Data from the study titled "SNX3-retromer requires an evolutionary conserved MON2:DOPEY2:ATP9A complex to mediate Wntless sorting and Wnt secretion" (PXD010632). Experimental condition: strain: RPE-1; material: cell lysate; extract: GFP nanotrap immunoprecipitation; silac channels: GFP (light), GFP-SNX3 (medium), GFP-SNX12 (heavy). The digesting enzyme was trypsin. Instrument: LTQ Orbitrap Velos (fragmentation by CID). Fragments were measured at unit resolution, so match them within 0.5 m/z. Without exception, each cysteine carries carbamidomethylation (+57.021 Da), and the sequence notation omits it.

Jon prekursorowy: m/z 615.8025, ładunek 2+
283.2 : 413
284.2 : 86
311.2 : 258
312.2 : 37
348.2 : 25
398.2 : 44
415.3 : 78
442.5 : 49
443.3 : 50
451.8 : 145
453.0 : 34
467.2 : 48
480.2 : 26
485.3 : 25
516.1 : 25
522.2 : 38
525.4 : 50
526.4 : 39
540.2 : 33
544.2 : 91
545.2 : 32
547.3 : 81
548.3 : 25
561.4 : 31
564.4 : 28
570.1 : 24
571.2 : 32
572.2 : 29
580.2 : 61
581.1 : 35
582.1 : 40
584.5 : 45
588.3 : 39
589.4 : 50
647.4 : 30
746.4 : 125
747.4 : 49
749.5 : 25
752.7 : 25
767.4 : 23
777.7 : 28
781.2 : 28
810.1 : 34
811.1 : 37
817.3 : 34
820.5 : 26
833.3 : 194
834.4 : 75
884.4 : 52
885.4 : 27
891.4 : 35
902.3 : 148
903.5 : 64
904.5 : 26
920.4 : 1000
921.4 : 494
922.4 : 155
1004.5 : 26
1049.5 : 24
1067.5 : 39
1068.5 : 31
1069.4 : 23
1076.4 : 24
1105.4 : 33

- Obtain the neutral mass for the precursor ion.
  From (m/z − 1.00728) × 2 we get 1229.590 Da.

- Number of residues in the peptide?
  It contains 10 residues.

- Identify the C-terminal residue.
  K, lysine.

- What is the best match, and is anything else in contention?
  YFSSMAEFLK[+8.0142], probability 0.99

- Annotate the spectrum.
  283.2 is a2; 311.2 is b2; 415.3 is y3; 451.8 is y8-H2O^2; 467.2 is b4-H2O; 485.3 is b4; 544.2 is y4; 545.2 is y4+i; 746.4 is y6; 747.4 is y6+i; 833.3 is y7; 834.4 is y7+i; 920.4 is y8; 921.4 is y8+i; 1049.5 is y9-H2O; 1067.5 is y9; 1068.5 is y9+i; 1076.4 is b9

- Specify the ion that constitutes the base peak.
  The peak at m/z 920.4 is the ion y8, which here means the last 8 residues (SSMAEFLK), charge 1+.